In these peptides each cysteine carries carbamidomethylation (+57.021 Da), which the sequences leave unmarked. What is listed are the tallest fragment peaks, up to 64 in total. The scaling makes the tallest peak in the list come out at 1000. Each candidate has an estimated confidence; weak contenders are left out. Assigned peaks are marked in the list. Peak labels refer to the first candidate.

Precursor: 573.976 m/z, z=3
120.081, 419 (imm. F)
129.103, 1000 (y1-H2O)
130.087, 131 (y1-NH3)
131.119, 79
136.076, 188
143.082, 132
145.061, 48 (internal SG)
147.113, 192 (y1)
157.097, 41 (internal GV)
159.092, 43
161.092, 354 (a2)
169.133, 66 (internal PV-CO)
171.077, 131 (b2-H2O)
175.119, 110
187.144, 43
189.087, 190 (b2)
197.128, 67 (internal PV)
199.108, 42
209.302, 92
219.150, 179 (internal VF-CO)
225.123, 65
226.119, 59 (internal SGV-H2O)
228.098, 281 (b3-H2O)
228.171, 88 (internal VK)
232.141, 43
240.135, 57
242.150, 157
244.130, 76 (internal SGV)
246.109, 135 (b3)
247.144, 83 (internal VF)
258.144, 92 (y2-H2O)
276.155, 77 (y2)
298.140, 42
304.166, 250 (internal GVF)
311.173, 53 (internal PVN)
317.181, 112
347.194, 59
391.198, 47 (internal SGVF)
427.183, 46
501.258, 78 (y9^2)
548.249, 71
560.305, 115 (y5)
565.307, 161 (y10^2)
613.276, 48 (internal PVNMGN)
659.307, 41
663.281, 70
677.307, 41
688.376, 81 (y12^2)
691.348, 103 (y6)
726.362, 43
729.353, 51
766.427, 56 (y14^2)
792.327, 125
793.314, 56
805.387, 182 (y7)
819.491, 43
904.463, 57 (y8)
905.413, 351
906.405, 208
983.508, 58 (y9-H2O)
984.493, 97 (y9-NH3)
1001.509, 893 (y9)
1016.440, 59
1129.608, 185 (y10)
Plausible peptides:
1. TSGVFVKPVNMGNLEK, probability 0.99
PTMs: none
Chemical formula: C76H126N20O23S
Calculated mass: 1718.9025 Da
Explained intensity: 71%
Bond coverage: 11 of 15
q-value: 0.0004
Neutral mass: 1718.906 Da
Residues whose order the peaks leave open: T1-S2, F5-V6, G12-L14

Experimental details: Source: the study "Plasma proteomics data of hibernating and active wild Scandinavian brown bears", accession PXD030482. Origin (species): Ursus arctos arctos. Sample details: material: blood plasma (EDTA); extract: 50K MWCO filter permeate. Protease used: trypsin. Instrument: Q Exactive HF (fragmentation by HCD).